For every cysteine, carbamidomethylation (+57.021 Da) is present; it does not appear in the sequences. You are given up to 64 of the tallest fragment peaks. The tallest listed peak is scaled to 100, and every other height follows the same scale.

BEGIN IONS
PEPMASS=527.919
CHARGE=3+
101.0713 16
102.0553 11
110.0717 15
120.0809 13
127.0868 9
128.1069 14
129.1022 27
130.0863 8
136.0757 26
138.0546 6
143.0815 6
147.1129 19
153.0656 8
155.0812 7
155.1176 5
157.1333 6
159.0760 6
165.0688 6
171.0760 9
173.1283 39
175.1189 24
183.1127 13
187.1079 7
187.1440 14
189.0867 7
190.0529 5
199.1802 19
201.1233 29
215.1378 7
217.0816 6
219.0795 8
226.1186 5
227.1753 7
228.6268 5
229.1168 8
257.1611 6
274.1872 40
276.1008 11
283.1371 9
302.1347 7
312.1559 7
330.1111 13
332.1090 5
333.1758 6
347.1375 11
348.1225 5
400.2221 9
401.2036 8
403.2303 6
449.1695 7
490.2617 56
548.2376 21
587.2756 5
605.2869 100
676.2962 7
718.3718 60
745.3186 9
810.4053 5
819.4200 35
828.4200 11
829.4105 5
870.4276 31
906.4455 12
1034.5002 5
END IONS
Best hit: VTEAM(ox)QSTLDSEVR [leaning] or VTESMQSTLDSEVR [doubtful]
Interpreted peaks (best match): imm(Q) = 101.0713, imm(E) = 102.0553, int(ST-H2O) = 171.0760, a2 = 173.1283, y1 = 175.1189, b2-H2O = 183.1127, int(TL-CO) = 187.1440, int(ST) = 189.0867, b2 = 201.1233, int(TL) = 215.1378, int(SE) = 217.0816, int(AM(ox)) = 219.0795, int(LD) = 229.1168, y2-NH3 = 257.1611, y2 = 274.1872, int(M(ox)Q) = 276.1008, int(TEA) = 302.1347, b3-H2O = 312.1559, int(EAM(ox)-H2O) = 330.1111, int(DSE) = 332.1090, int(AM(ox)Q) = 347.1375, int(EAM(ox)) = 348.1225, b4 = 401.2036, y3 = 403.2303, int(TEAM(ox)) = 449.1695, y4 = 490.2617, b5 = 548.2376, y5-H2O = 587.2756, y5 = 605.2869, b6 = 676.2962, y6 = 718.3718, b7-H2O = 745.3186, y7 = 819.4200, y8 = 906.4455

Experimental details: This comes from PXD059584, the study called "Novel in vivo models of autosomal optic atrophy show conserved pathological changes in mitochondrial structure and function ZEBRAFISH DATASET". The origin of the sample is Danio rerio. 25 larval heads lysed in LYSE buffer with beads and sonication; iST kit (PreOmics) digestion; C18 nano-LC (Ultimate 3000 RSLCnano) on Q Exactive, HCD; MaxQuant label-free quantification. Recorded for this sample: material: larval heads. Proteins were subjected to digestion with trypsin. Acquired on Q Exactive. Fragment peaks have been charge-reduced to 1+ wherever their charge could be determined.